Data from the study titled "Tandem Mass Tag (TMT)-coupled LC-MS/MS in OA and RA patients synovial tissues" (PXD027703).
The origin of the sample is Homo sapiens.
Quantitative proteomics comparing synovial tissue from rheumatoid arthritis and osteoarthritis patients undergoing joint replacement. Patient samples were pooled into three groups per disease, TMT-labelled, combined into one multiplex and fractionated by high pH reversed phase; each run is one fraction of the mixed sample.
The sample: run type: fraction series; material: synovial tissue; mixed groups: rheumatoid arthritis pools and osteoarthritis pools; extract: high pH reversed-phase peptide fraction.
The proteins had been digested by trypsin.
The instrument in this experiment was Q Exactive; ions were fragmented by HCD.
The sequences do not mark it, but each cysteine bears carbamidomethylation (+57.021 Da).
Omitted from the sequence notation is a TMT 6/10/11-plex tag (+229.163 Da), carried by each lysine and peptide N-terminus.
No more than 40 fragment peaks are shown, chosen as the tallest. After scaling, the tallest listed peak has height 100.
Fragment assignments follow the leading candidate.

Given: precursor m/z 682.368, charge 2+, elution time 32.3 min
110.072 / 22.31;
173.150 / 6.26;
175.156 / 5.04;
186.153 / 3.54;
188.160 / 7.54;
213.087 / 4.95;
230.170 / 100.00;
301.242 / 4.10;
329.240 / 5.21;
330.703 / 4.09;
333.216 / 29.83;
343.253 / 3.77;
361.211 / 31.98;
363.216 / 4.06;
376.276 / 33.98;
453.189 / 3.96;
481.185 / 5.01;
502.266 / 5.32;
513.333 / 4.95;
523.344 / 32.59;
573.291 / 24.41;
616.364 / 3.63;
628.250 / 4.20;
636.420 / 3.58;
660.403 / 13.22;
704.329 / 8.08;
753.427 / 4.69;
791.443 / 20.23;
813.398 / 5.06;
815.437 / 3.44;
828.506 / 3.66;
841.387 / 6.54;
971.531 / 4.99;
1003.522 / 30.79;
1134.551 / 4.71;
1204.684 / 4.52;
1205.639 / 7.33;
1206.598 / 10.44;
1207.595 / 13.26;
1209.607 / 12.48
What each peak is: 376.276 = y1+, 523.344 = y2+, 660.403 = y3+, 791.443 = y4+, 1003.522 = y6+, 502.266 = y6++, 361.211 = b1+, 573.291 = b3+, 704.329 = b4+, 841.387 = b5+, 333.216 = a1+, 813.398 = a5+, 213.087 = int. PD, 481.185 = int. PDMH, 628.250 = int. PDMHF, 110.072 = H immonium, 230.170 = whole tag
Proposed sequence: MPDMHFK
Conf.: confident, 99%
Chemical formula: C56[13C]8H100N12[15N]2O14S2
Calculated mass: 1362.7194 Da
Explained intensity: 75%
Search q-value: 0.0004
From protein: Neuroblast differentiation-associated protein AHNAK (AHNAK, Q09666)
Organism: Homo sapiens
Precursor neutral mass: 1362.721 Da